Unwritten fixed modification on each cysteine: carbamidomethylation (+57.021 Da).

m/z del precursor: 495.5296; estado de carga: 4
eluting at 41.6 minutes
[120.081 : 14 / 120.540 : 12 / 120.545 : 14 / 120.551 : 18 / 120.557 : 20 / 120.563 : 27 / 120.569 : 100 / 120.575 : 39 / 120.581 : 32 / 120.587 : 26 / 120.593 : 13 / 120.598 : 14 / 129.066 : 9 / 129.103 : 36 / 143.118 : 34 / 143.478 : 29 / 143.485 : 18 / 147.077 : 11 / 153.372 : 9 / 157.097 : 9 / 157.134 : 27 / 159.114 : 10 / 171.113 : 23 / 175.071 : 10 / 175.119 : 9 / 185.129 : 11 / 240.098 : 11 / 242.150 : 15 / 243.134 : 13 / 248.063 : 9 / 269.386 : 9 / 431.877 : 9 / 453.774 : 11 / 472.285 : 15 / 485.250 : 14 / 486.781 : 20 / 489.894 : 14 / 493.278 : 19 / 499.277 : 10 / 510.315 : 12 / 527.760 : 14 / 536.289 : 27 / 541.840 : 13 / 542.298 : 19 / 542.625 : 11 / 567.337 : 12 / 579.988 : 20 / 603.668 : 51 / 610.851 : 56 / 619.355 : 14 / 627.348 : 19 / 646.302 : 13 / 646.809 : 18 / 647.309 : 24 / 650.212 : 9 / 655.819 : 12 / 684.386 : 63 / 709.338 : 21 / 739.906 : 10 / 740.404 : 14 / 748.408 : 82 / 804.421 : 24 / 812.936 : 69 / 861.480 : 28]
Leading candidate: VAALEQFSNLRPNKHVR
Match confidence: 99%
Mods: none
Formula: C87H143N29O24
Calculated monoisotopic mass: 1978.0861 Da
Precursor error: +1.6 ppm
Neutral mass: 1978.089 Da
Order taken from the database: R11-V16
Fragment assignments:
  175.12 y1
  453.77 y7²⁺
  510.32 y8²⁺
  567.34 y9²⁺
  610.85 y10²⁺
  684.39 y11²⁺
  499.28 y12³⁺
  812.94 y13²⁺
  542.30 y13³⁺
  579.99 y14³⁺
  603.67 y15³⁺
  627.35 y16³⁺
  171.11 b2
  242.15 b3
  739.91 y12-NH3²⁺
  804.42 y13-NH3²⁺
  143.12 a2
  120.08 immonium F
  740.40 y12-NH3²⁺+i

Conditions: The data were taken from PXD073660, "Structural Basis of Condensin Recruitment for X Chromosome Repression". Taxonomy: Caenorhabditis elegans. Conditions of this sample: treatment: BS3 cross-linking; dose: 0.5 mM BS3; extract: in-gel trypsin digest of cross-linked bands. Proteins were digested with trypsin. The peptides were measured on Orbitrap Ascend.